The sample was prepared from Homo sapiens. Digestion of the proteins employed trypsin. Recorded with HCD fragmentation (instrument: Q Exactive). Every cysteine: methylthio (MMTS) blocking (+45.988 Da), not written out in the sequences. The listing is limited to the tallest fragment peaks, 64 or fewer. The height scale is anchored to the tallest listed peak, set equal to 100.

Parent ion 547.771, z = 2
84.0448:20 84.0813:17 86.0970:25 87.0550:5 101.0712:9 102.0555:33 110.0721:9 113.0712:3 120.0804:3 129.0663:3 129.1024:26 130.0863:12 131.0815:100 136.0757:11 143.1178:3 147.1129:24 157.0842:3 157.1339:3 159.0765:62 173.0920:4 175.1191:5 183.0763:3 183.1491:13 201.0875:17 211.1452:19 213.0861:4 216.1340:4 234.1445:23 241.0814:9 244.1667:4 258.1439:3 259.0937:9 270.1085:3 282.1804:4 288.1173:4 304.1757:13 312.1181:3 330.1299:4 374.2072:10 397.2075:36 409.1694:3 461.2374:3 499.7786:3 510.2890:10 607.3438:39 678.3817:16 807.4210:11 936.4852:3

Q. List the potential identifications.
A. SAEEAPLYSK
Conf.: 99%

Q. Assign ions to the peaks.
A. 131.08 -> a2; 159.08 -> b2; 607.34 -> y5; 397.21 -> y3; 102.06 -> immonium E; 129.10 -> y1-H2O; 86.10 -> immonium L/I; 147.11 -> y1; 234.14 -> y2; 84.04 -> immonium E-H2O; 211.15 -> int(PL); 84.08 -> immonium K-NH3; 201.09 -> int(AE); 678.38 -> y6; 183.15 -> int(PL-CO); 304.18 -> y5(2+); 130.09 -> y1-NH3; 807.42 -> y7; 136.08 -> immonium Y; 374.21 -> int(PLY); 510.29 -> y4; 241.08 -> int(EE-H2O); 259.09 -> int(EE); 288.12 -> b3; 173.09 -> int(AE-CO); 216.13 -> y2-H2O; 282.18 -> int(APL); 330.13 -> int(AEE); 312.12 -> int(AEE-H2O); 270.11 -> b3-H2O; 461.24 -> int(PLYS); 183.08 -> int(AE-H2O)

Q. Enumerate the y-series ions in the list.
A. y1, y2, y3, y4, y5, y6 and y7.

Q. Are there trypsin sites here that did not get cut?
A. No, none.